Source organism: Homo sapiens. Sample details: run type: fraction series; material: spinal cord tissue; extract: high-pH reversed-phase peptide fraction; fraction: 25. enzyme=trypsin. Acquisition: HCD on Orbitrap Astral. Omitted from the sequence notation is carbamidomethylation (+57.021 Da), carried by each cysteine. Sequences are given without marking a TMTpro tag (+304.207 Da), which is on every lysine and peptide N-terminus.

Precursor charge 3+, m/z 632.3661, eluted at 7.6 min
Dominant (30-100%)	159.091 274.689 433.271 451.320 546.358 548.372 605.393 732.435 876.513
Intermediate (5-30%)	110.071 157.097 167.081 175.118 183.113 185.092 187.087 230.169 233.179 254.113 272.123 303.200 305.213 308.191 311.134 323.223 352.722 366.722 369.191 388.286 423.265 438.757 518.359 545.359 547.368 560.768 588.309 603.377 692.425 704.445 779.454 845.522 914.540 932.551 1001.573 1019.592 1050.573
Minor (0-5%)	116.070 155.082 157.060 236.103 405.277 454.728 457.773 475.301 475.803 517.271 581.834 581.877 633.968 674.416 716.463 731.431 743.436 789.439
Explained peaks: 451.320 (y(1) +K) | 548.372 (y(2) +P) | 274.689 (y(2)^2+) | 605.393 (y(3) +G) | 303.200 (y(3)^2+) | 692.425 (y(4) +S) | 779.454 (y(5) +S) | 876.513 (y(6) +P) | 438.757 (y(6)^2+) | 1050.573 (y(8) +SS) | 433.271 (b(1) +Q) | 546.358 (b(2) +I) | 732.435 (b(3) +W) | 845.522 (b(4) +L) | 932.551 (b(5) +S) | 1019.592 (b(6) +S) | 674.416 (y(4)-18) | 914.540 (b(5)-18) | 1001.573 (b(6)-18) | 405.277 (a(1)) | 518.359 (a(2)) | 704.445 (a(3)) | 155.082 (int(GP)) | 157.097 (int(SP-28)) | 167.081 (int(SP-18)) | 185.092 (int(SP)) | 254.113 (int(SSP-18)) | 272.123 (int(SSP)) | 159.091 (immonium W) | 305.213 (tag ion)
Best match: QIWLSSPSSGPK
Match probability: 99%
Other candidates: nothing close
Mods: only the fixed ones | Chemical formula: C74[13C]14H141N17[15N]4O24 | Theoretical neutral mass: 1894.0809 Da | Precursor mass error: -2.4 ppm | Intensity explained: 76% | From protein: Frataxin, mitochondrial (FXN, Q16595) | Position in protein: 153-164 | Measured neutral mass: 1894.076 Da | Order not shown by the fragments: none